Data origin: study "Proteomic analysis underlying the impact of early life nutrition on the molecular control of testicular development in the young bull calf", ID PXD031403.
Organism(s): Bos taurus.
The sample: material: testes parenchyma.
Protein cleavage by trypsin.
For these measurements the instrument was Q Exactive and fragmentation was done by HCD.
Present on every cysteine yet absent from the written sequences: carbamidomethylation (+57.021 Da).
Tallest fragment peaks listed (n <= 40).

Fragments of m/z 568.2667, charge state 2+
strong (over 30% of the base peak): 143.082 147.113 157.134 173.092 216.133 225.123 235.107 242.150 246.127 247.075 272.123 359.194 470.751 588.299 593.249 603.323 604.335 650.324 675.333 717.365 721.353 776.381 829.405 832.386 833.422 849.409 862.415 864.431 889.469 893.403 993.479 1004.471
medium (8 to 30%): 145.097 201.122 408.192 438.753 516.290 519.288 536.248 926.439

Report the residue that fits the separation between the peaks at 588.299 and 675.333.
The gap is 87.034, which matches serine (S), residue mass 87.032.

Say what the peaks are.
147.11: y_1, 216.13: y_2-H2O, 247.08: b_2, 588.30: y_5, 675.33: y_6, 776.38: y_7, 889.47: y_8

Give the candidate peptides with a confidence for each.
MDITSPEQSK
Assignment confidence: 0.99
Could also be: none